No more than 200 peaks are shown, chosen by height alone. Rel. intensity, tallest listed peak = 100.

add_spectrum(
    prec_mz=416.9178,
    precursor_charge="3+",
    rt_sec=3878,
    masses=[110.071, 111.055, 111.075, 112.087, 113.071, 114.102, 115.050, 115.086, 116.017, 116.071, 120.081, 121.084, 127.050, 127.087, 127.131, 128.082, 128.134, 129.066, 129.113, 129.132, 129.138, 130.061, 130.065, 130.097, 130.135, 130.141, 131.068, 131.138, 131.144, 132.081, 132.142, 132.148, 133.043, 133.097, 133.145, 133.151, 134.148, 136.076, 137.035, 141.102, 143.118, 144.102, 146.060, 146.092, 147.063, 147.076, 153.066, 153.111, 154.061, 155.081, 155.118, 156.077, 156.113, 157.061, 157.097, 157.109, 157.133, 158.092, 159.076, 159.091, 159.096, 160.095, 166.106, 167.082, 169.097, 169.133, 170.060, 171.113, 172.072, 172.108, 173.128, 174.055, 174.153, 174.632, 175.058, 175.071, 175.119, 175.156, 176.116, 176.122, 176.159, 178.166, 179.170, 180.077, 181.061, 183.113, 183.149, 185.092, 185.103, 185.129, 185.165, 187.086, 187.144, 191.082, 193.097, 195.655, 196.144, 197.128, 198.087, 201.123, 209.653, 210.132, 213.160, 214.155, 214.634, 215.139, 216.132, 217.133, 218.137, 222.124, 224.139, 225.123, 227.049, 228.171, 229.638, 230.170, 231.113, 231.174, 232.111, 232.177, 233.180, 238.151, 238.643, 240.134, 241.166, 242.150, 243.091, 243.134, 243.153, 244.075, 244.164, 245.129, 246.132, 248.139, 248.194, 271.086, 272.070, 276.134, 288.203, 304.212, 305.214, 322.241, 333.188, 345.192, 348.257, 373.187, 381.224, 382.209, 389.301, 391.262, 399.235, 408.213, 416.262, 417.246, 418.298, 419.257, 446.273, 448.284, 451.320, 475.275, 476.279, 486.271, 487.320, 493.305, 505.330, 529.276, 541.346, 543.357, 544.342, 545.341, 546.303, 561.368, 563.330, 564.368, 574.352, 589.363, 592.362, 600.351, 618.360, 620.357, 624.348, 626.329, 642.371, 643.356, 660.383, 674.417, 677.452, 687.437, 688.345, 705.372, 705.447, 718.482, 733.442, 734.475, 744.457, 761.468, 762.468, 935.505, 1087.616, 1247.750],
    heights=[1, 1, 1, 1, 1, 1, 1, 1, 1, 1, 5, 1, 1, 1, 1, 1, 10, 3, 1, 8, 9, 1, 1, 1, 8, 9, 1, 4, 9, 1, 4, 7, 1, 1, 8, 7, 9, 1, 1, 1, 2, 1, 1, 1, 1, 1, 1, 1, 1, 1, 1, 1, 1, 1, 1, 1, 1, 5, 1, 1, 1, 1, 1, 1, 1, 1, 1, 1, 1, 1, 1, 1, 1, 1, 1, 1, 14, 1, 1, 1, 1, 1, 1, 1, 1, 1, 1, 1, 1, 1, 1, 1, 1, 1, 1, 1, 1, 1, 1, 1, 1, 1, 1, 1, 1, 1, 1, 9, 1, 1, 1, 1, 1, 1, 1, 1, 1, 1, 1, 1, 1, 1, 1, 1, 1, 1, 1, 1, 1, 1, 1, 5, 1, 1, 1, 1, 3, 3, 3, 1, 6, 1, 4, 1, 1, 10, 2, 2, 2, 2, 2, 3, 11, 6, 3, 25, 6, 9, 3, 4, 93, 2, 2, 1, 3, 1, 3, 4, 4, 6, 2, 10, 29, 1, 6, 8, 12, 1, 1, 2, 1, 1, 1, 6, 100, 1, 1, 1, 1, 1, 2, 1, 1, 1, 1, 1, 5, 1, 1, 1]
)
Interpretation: [TMTpro]-NGIPFQLR
Reliability: 99%
Not ruled out: n/a
Elemental formula: C51[13C]7H94N14[15N]2O14; Calculated monoisotopic mass: 1247.7311 Da; Precursor error: +0.4 ppm; Matched intensity: 75%; Residues whose order the peaks leave open: F5-Q6
Labelled peaks: 112.09 (immonium R-NH3), 120.08 (immonium F), 121.08 (immonium F M+1), 127.13 (reporter ion), 128.13 (reporter ion), 129.11 (immonium R), 129.13 (reporter ion), 129.14 (reporter ion), 130.14 (reporter ion), 130.14 (reporter ion), 131.14 (reporter ion), 131.14 (reporter ion), 132.14 (reporter ion), 132.15 (reporter ion), 133.15 (reporter ion), 133.15 (reporter ion), 134.15 (reporter ion), 143.12 (int GI-CO), 157.11 (y1-H2O), 158.09 (y1-NH3), 159.10 (y1-NH3 M+1), 171.11 (int GI), 175.12 (y1), 176.12 (y1 M+1), 214.16 (int QL-CO), 217.13 (int PF-CO), 218.14 (int PF-CO M+1), 242.15 (int QL), 243.15 (int QL M+1), 245.13 (int PF), 246.13 (int PF M+1), 248.14 (int FQ-CO), 276.13 (int FQ), 288.20 (y2), 305.21 (whole tag), 373.19 (int PFQ), 391.26 (a1), 399.24 (y3-NH3), 419.26 (b1), 448.28 (a2), 476.28 (b2), 486.27 (int IPFQ), 546.30 (y4-NH3), 561.37 (a3), 563.33 (y4), 589.36 (b3), 643.36 (y5-NH3), 660.38 (y5)

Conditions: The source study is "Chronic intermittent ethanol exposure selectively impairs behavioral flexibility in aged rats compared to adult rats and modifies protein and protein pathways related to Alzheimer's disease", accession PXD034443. The sample material stems from Rattus norvegicus. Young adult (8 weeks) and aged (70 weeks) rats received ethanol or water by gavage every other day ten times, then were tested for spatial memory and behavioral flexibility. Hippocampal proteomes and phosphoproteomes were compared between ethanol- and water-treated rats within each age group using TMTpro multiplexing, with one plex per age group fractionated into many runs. Sample conditions: material: hippocampus; time: aged (70 weeks old at start); tmt mix: ethanol gavage and water gavage rats; fraction: 12. Enzyme used for proteolysis: trypsin. Source instrument: Q Exactive HF.